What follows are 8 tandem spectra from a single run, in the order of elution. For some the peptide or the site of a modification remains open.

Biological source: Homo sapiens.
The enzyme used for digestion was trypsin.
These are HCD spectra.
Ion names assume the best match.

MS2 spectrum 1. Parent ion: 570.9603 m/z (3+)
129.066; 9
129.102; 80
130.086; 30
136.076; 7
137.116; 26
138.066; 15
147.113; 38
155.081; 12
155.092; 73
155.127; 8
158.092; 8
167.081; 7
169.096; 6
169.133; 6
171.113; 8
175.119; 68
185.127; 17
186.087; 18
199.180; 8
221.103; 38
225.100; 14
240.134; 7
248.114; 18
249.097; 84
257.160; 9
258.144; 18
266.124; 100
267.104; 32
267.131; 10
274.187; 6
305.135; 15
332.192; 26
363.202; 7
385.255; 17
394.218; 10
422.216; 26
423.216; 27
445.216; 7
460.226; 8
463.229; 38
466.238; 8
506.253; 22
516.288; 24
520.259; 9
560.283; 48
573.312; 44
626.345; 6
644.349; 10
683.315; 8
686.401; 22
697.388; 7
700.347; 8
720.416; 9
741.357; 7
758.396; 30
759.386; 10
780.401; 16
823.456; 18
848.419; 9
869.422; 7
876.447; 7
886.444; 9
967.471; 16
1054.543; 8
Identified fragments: y1 +R at 175.119 | y2 +V at 274.187 | y4 +NQ at 516.288 | y5 +Q at 644.349 | y6 +N at 758.396 | y7 +Q at 886.444 | y9 +PA at 1054.543 | b2 +Q[+0.9840]H at 267.104 | b4 +PV at 463.229 | b5 +P at 560.283 | y1-17 at 158.092 | y2-17 at 257.160 | y6-17 at 741.357 | y7-17 at 869.422 | b2-18 at 249.097 | b4-18 at 445.216 | internal PPPA at 363.202
Peptide: Q[+0.9840]HPVPPPAQNQNQVR
Assignment confidence: 98%
Other possibilities: none in contention
From protein: Zyxin (ZYX, Q15942)
Protein positions: 329-343

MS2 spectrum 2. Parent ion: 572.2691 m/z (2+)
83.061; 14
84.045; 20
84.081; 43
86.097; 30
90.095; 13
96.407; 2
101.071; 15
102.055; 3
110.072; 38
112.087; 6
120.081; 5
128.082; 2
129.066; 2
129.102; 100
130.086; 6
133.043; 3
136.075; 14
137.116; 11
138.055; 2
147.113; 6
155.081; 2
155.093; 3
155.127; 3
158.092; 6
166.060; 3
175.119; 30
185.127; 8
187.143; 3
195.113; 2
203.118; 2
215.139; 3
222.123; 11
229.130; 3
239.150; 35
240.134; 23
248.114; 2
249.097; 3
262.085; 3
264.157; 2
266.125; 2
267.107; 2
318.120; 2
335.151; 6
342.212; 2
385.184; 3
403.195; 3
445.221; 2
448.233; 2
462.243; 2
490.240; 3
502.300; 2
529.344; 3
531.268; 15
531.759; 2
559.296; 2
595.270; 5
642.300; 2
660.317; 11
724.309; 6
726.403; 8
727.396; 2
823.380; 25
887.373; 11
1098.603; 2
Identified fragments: y1 +R at 175.119 | y2 +C[+57.0215] at 335.151 | y3 +L at 448.233 | y4 +M[+15.9949] at 595.270 | y5 +E at 724.309 | y6 +Y at 887.373 | y1-17 at 158.092 | y2-17 at 318.120 | y4-64 at 531.268 | y5-64 at 660.317 | y6-64 at 823.380 | b2-18 at 239.150 | b2-17 at 240.134 | b3-17 at 403.195 | a1 at 101.071 | E-18 immonium at 84.045 | K-17 immonium at 84.081 | L/I immonium at 86.097 | E immonium at 102.055 | R-17 immonium at 112.087 | C(cam) immonium at 133.043 | Y immonium at 136.075
Peptide: QKYEM[+15.9949]LC[+57.0215]R
Assignment confidence: 99%
Other possibilities: none in contention
From protein: Prolyl 4-hydroxylase subunit alpha-1 (P4HA1, P13674)
Protein positions: 287-294

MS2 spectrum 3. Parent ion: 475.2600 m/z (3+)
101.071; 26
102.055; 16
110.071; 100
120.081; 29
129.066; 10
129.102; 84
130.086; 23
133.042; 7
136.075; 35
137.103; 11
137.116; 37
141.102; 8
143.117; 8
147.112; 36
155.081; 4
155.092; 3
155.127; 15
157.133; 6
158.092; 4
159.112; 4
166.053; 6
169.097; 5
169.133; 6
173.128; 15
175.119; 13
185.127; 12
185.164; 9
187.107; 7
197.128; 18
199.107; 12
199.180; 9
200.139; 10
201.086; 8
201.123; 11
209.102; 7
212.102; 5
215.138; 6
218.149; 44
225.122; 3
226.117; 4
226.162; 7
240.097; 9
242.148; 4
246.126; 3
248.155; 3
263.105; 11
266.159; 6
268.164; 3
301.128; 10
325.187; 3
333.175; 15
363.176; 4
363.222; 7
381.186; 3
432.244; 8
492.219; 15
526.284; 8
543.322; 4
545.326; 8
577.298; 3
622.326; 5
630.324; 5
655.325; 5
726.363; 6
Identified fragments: y1 +K at 147.112 | y2 +A at 218.149 | y3 +D at 333.175 | y4 +V at 432.244 | y5 +L at 545.326 | b2 +HK at 266.159 | b3 +D at 381.186 | b5 +LQ at 622.326 | y1-18 at 129.102 | y1-17 at 130.086 | y2-18 at 200.139 | y2-17 at 201.123 | b3-18 at 363.176 | b11-17^2 at 630.324 | Q immonium at 101.071 | H immonium at 110.071
Peptide: HKDLQQQLVDAK via the M+1 peak
Assignment confidence: 85%
Other possibilities: none in contention
From protein: Alpha-taxilin (TXLNA, P40222)
Protein positions: 329-340

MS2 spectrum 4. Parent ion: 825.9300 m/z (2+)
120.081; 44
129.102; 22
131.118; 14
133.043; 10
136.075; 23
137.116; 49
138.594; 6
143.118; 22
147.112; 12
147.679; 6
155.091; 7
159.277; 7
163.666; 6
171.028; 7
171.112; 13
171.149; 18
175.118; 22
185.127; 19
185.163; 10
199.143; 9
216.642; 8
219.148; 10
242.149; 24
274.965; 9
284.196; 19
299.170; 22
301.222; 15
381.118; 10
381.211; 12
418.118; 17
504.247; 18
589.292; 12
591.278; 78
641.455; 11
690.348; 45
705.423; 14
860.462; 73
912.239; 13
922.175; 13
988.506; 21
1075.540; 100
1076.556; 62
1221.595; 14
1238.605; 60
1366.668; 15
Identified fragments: y1 +R at 175.118 | y5 at 504.247 | y6 +S at 591.278 | y7 +V at 690.348 | y9 +GL at 860.462 | y10 +Q at 988.506 | y11 +S at 1075.540 | y12 +Y at 1238.605 | y13 +Q at 1366.668 | b2 +LG at 171.112 | b3 +L at 284.196 | y12-17 at 1221.595 | a2 at 143.118 | internal LQ at 242.149 | internal GLQ at 299.170 | Y immonium at 136.075
Peptide: LGLQYSQGLVSGSNAR via the M+1 peak
Assignment confidence: 90%
Other possibilities: none in contention
From protein: Translation initiation factor eIF2B subunit delta (EIF2B4, Q9UI10)
Protein positions: 210-225

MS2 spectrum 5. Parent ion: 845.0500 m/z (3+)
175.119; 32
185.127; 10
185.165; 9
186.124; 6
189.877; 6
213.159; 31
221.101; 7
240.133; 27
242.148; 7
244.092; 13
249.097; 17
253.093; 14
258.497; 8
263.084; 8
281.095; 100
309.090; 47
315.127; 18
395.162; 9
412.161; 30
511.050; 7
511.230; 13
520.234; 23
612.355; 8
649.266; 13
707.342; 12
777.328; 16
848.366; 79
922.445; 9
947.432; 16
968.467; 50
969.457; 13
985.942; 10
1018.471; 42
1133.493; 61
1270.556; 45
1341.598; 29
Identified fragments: y1 +R at 175.119 | y4 +GQC[+57.0215] at 520.234 | y5 +E at 649.266 | y6 +Q at 777.328 | y7 +A at 848.366 | y8 +V at 947.432 | y9 +A at 1018.471 | y10 +D at 1133.493 | y11 +H at 1270.556 | y12 +A at 1341.598 | internal AI at 185.127 | internal IQ at 242.148 | internal NE at 244.092 | internal HD at 253.093 | internal NEA at 315.127
Peptide: C[+57.0215]FEKNEAIQAAHDAVAQEGQC[+57.0215]R via the M+1 peak
Assignment confidence: 85%
Other possibilities: none in contention
From protein: Ubiquitin carboxyl-terminal hydrolase isozyme L1 (UCHL1, P09936)
Protein positions: 132-153

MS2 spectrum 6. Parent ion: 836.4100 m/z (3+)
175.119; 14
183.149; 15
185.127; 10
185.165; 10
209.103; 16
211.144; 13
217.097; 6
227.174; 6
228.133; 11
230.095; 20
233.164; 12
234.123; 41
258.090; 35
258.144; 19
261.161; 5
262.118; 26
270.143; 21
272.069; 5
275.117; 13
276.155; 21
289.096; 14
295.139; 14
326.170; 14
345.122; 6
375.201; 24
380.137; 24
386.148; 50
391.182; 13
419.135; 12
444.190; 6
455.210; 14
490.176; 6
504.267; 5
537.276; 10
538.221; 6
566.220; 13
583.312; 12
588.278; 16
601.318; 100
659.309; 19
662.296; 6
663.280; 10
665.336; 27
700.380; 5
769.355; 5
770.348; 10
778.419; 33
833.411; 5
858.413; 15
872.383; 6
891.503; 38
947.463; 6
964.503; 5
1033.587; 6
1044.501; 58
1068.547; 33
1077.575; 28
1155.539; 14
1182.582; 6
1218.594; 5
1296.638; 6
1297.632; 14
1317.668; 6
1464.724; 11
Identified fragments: y2 +EK at 276.155 | y3 +D at 391.182 | y4 +L at 504.267 | y5 +P at 601.318 | y6 +V at 700.380 | y9 +PSC[+57.0215] at 1044.501 | b5 at 537.276 | b6 +Q at 665.336 | b7 +I at 778.419 | b8 +I at 891.503 | b9 +W at 1077.575 | y2-18 at 258.144 | y5-18 at 583.312 | y10-17 at 1155.539 | internal PLD at 326.170 | internal PSC[+57.0215] at 345.122 | internal PC[+57.0215]Q at 386.148 | internal PSC[+57.0215]V at 444.190 | internal PLDE at 455.210
Peptide: TGLQHQIIWPC[+57.0215]QPSC[+57.0215]VPLDEK via the M+1 peak
Assignment confidence: 85%
Other possibilities: none in contention
From protein: Arylsulfatase B (ARSB, P15848)
Protein positions: 107-127

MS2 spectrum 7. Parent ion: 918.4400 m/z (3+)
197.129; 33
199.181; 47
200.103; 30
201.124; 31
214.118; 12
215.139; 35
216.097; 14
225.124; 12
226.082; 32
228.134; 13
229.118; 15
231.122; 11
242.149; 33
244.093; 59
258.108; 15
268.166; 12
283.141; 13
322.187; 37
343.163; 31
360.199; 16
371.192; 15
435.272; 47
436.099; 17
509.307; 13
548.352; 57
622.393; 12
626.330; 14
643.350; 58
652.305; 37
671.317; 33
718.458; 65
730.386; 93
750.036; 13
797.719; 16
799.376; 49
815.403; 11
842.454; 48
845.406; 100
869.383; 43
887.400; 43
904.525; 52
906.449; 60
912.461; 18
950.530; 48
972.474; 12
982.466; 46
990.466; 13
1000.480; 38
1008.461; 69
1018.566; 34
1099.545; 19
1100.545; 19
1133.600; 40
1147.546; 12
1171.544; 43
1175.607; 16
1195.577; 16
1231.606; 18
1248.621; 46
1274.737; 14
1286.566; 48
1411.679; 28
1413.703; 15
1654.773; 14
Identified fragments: y2 +FR at 322.187 | y3 +L at 435.272 | y4 +I at 548.352 | y6 +GI at 718.458 | y8 +GE at 904.525 | y9 +N at 1018.566 | y10 +D at 1133.600 | y11 +D at 1248.621 | y12 +Y at 1411.679 | y14 +NE at 1654.773 | b6 at 671.317 | b8 +ES at 887.400 | b9 +L at 1000.480 | b10 +V at 1099.545 | y11-17 at 1231.606 | b8-18 at 869.383 | b9-18 at 982.466 | b11-18 at 1195.577 | a9 at 972.474 | internal GEG-18 at 226.082 | internal GEG at 244.093 | internal VNE at 343.163 | b10 13C at 1100.545
Peptide: FAHTN[+0.9840]VESLVNEYDDNGEGIILFR
Assignment confidence: 99%
Other possibilities: none in contention
From protein: Protein disulfide-isomerase A3 (PDIA3, P30101)
Protein positions: 184-207

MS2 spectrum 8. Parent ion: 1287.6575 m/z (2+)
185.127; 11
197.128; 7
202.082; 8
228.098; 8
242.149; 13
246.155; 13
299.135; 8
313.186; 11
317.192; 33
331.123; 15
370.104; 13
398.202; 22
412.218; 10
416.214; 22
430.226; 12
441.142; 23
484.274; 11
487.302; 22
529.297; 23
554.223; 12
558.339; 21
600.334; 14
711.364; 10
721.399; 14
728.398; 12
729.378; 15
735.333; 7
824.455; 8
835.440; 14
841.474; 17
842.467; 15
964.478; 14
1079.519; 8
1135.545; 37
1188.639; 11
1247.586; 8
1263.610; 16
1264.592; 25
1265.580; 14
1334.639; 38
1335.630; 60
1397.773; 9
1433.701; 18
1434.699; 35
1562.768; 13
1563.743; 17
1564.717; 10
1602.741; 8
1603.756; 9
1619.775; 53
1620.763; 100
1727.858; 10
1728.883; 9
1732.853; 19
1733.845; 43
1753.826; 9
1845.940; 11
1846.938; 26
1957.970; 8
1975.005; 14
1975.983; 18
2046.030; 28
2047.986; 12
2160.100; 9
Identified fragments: y2 +AR at 246.155 | y3 +A at 317.192 | y5 +GI at 487.302 | y6 +A at 558.339 | y7 +Y at 721.399 | y8 +N at 835.440 | y9 +E at 964.478 | y11 +GN at 1135.545 | y12 +Q[+0.9840] at 1264.592 | y13 +A at 1335.630 | y14 +V at 1434.699 | y15 +E at 1563.743 | y16 +G at 1620.763 | y17 +L at 1733.845 | y18 +L at 1846.938 | y19 +Q at 1975.005 | y20 +A at 2046.030 | b5 at 416.214 | b6 +I at 529.297 | b7 +A at 600.334 | b8 +Q at 728.398 | b9 +L at 841.474 | y12-17 at 1247.586 | y16-18 at 1602.741 | y16-17 at 1603.756 | y19-17 at 1957.970 | b5-18 at 398.202 | b8-17 at 711.364 | b9-17 at 824.455 | internal AI at 185.127 | internal QL at 242.149 | internal IAQ at 313.186
Peptide: AVSSAIAQLLGEVAQ[+0.9840]GNENYAGIAAR
Assignment confidence: 80%
Other possibilities: AVSSAIAQLLGEVAQGN[+0.9840]ENYAGIAAR (20%)
Positional isomers that this scan does not fully resolve.
From protein: Talin-1 (TLN1, Q9Y490)
Protein positions: 1097-1122